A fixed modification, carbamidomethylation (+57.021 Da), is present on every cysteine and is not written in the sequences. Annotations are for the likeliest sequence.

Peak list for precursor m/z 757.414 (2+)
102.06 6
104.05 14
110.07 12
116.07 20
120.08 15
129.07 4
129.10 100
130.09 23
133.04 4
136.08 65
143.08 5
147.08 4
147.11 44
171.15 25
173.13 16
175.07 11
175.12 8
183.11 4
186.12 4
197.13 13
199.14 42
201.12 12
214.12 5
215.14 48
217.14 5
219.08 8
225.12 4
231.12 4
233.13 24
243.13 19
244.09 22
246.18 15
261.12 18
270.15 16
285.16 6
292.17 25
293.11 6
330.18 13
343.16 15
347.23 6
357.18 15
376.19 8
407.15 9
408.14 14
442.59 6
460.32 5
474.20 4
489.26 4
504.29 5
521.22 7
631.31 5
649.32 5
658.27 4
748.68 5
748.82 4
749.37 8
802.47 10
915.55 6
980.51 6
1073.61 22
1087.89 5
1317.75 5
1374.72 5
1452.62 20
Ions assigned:
| m/z | ion |
|---|---|
| 147.11 | y1 +K |
| 246.18 | y2 +V |
| 347.23 | y3 +T |
| 460.32 | y4 +I |
| 243.13 | b2 +EL |
| 649.32 | b5 +YKD |
| 129.10 | y1-H2O |
| 130.09 | y1-NH3 |
| 225.12 | b2-H2O |
| 631.31 | b5-H2O |
| 102.06 | a1 |
| 215.14 | a2 |
| 521.22 | int DYEI |
| 136.08 | Imm-Y |
Assignment: ELYKDYEIITVK
Confidence: 99%
Lower-ranked matches: none close
Formula: C71H112N14O22 | Matched intensity: 39% | Cleavages seen: 6 of 11

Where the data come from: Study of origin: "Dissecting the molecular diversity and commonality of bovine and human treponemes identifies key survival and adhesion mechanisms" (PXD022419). Conditions of this sample: material: cell pellet. Proteolytic enzyme: trypsin. Tandem mass spectra were obtained on Q Exactive.